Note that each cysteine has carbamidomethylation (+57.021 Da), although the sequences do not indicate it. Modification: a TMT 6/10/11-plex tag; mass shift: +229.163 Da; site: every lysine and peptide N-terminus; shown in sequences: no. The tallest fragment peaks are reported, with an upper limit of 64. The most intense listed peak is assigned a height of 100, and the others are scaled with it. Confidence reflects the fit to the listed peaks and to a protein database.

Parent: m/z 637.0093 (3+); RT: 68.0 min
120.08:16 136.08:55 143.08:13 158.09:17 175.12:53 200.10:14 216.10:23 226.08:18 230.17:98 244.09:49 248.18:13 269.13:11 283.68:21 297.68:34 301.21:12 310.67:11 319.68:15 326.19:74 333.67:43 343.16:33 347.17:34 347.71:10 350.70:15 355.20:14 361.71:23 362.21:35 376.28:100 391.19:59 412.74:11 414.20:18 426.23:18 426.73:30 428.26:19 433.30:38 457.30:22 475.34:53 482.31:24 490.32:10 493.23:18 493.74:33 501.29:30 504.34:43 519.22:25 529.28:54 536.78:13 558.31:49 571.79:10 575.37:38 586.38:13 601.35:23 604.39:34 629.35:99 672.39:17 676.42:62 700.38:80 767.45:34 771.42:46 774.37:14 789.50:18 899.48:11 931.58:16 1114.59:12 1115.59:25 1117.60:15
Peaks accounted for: 136.08 -> Imm-Y, 200.10 -> int(GAA), 230.17 -> cleaved tag, 301.21 -> b1+, 376.28 -> y1+, 475.34 -> y2+, 501.29 -> b3+, 558.31 -> b4+, 586.38 -> y3-H2O+, 601.35 -> a5+, 604.39 -> y3+, 629.35 -> b5+, 672.39 -> a6+, 700.38 -> b6+, 767.45 -> y4+, 771.42 -> b7+, 899.48 -> b8+
Rank 1: AAEGAAAQNEYEVK (confident)
Error: +3.5 ppm
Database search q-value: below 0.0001
Protein: ATP-dependent RNA helicase DDX24 (Ddx24, Q9ESV0)
Position in protein: 108-121
Organism: Mus musculus
Neutral mass: 1908.006 Da
Residues whose order the peaks leave open: A2-E3, N9-E10

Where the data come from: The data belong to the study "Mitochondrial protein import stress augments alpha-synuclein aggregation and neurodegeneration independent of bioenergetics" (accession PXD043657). The sample under study is from Mus musculus. Recorded for this sample: material: spinal cord, Triton X-100 insoluble fraction; extract: 0.5% Triton X-100 insoluble fraction. The proteins had been digested by trypsin. The data come from Orbitrap Fusion Lumos.